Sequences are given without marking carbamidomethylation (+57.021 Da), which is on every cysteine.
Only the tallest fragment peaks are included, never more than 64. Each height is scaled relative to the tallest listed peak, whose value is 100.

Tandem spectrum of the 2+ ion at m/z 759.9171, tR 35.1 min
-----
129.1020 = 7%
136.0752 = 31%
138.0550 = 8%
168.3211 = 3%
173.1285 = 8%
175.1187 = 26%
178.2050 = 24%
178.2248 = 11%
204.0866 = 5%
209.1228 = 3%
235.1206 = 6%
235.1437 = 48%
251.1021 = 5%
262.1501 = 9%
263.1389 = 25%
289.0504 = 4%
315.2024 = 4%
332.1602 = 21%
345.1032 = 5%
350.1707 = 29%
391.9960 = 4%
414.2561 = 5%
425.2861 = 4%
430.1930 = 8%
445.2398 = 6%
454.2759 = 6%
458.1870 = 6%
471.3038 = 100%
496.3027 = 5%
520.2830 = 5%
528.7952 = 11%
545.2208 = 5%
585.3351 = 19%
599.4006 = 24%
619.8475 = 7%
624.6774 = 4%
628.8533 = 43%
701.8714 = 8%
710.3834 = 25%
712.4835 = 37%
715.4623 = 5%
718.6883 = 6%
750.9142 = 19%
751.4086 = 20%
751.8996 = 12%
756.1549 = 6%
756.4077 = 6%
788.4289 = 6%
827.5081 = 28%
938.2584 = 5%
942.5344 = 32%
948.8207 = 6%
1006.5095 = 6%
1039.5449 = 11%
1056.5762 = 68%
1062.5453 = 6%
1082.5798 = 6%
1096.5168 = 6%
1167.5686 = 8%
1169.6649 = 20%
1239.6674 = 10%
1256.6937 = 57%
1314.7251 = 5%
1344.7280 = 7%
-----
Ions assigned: 175.1187 is y1 | 471.3038 is y4 | 599.4006 is y5 | 712.4835 is y6 | 827.5081 is y7 | 414.2561 is y7++ | 942.5344 is y8 | 1056.5762 is y9 | 528.7952 is y9++ | 1169.6649 is y10 | 585.3351 is y10++ | 1256.6937 is y11 | 628.8533 is y11++ | 710.3834 is y12++ | 263.1389 is b2 | 350.1707 is b3 | 1344.7280 is b12 | 454.2759 is y4-NH3 | 1039.5449 is y9-NH3 | 520.2830 is y9-NH3++ | 1239.6674 is y11-NH3 | 619.8475 is y11-H2O++ | 701.8714 is y12-NH3++ | 332.1602 is b3-H2O | 445.2398 is b4-H2O | 235.1437 is a2 | 750.9142 is precursor-H2O++ | 751.4086 is precursor-NH3++ | 251.1021 is YS internal | 345.1032 is NDD internal | 425.2861 is KPAK internal | 430.1930 is SLND internal | 458.1870 is LNDD internal | 136.0752 is imm Y
ID: VYSLNDDLKPAKR
Match probability: 99%
Chemical formula: C67H111N19O21
Calculated monoisotopic mass: 1517.8202 Da
Share of listed intensity explained: 80%
Bonds covered: 10 of 12
Protein's organism: Macaca mulatta

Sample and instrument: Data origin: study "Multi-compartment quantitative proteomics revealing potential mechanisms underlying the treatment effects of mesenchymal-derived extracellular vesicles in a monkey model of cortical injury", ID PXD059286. The biological source of the sample is Macaca mulatta. Experimental condition: material: depleted plasma; health: cortical injury of primary motor cortex; time: 14 days after injury (before second infusion). Proteolysis: trypsin. How were the spectra acquired? On Orbitrap Fusion Lumos, using HCD.